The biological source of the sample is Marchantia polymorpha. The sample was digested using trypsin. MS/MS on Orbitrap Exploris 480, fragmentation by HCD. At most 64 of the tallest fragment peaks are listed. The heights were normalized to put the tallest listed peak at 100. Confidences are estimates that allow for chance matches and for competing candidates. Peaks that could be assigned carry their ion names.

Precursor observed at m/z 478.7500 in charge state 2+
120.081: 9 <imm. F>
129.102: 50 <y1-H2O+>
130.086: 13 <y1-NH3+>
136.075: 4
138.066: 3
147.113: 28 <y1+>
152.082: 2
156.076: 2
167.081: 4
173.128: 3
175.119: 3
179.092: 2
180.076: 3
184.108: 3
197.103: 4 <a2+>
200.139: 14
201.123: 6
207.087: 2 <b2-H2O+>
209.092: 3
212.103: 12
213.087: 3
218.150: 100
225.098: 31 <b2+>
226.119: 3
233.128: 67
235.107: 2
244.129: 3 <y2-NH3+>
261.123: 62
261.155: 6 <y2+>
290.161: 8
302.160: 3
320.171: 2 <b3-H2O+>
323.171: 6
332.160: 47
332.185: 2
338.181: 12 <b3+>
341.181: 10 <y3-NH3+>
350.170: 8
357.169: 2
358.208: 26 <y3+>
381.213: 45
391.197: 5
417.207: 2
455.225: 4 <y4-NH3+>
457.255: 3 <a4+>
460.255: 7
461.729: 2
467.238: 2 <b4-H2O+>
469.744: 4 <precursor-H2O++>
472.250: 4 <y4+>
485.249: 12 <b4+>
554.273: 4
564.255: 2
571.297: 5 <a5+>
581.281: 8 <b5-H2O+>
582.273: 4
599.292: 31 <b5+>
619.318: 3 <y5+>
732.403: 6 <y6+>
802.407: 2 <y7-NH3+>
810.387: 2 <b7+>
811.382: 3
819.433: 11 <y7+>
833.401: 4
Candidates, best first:
1. HSLFNPNK (99%)
Theoretical neutral mass: 955.4876 Da
Matched intensity: 39%
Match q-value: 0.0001